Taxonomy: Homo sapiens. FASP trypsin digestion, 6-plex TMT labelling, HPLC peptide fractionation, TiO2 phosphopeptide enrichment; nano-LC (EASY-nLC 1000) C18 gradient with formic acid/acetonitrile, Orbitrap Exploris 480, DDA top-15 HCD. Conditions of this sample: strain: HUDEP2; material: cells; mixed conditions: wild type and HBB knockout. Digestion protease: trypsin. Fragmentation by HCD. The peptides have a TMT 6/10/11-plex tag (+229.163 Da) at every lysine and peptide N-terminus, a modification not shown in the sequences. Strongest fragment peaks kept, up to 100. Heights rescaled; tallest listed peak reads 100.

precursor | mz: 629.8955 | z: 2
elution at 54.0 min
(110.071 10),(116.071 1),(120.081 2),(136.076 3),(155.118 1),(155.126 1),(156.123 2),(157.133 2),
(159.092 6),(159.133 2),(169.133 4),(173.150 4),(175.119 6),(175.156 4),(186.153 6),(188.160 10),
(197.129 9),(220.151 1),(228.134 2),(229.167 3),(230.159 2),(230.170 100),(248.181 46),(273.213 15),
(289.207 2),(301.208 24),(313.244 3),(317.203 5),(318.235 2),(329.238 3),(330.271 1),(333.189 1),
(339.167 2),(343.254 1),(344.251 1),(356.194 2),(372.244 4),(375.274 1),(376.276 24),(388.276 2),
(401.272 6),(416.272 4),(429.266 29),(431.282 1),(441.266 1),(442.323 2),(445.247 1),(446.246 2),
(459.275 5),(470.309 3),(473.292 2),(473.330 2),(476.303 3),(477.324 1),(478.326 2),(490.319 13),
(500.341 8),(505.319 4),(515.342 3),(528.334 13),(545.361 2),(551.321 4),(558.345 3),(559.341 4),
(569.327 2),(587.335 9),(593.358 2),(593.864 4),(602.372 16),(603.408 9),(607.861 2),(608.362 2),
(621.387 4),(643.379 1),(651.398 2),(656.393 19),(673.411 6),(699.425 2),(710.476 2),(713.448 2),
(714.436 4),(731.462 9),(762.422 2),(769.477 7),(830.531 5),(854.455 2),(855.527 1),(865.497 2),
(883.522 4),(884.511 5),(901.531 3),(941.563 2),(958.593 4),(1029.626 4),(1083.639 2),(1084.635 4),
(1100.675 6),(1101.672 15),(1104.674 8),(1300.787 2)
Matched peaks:
y1 +K	376.276
y2 +N	490.319
y3 +L	603.408
y4 +Q	731.462
y5 +V	830.531
y6 +Q	958.593
b1 +A	301.208
b2 +Q	429.266
b3 +V	528.334
b4 +Q	656.393
b5 +L	769.477
b6 +N	883.522
y2-NH3	473.292
y4-H2O	713.448
y4-NH3	714.436
y6-NH3	941.563
a1	273.213
a2	401.272
a3	500.341
a6	855.527
precursor-NH3^2	621.387
int(QVQ)	356.194
intact tag	230.170
Best match: AQVQLNK
How sure: 90%
PTMs: only the fixed ones
Monoisotopic mass: 1257.7811 Da
Error: -3.7 ppm
Matched intensity: 50%
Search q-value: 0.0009
Protein: DNA topoisomerase 2-alpha (TOP2A, P11388)
Organism: Homo sapiens
Observed mass: 1257.776 Da